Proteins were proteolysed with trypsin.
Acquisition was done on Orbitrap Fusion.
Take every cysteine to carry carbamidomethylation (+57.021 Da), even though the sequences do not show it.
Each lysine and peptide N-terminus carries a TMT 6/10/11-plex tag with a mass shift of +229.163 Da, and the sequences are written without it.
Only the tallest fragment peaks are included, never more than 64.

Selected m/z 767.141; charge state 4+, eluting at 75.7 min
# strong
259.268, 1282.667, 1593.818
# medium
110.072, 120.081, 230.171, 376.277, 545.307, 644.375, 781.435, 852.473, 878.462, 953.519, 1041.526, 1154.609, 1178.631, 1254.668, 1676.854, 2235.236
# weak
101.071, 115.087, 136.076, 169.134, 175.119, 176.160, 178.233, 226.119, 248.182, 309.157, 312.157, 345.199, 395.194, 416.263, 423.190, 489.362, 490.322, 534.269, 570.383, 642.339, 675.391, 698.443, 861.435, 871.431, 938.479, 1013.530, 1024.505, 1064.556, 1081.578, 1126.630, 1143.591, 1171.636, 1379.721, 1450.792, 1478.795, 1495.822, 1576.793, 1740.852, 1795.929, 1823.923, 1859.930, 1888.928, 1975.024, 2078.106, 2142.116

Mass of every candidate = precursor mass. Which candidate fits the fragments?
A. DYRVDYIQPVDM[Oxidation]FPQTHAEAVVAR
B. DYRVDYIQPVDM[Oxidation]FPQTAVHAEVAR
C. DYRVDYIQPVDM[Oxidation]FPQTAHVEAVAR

C fits best. How many b and y ions does each candidate match? 15 for A, 16 for B and 18 for C.

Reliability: very strong, 99%
Explained peaks: Imm-Q (101.071), Imm-H (110.072), Imm-F (120.081), Imm-Y (136.076), y1+ (175.119), int. QP (226.119), whole tag (230.171), int. PVD (312.157), b1+ (345.199), y4+ (416.263), int. YRVD (534.269), y5+ (545.307), y6+ (644.375), y7+ (781.435), y8+ (852.473), b5-NH3+ (861.435), b5+ (878.462), y9+ (953.519), a6+ (1013.530), b6-NH3+ (1024.505), b6+ (1041.526), y10-NH3+ (1064.556), y10+ (1081.578), b7+ (1154.609), y11+ (1178.631), a8+ (1254.668), b8+ (1282.667), b9+ (1379.721), a10+ (1450.792), b10+ (1478.795), b11-NH3+ (1576.793), b11+ (1593.818), b12-CH4SO+ (1676.854), b12+ (1740.852), b13-CH4SO+ (1823.923)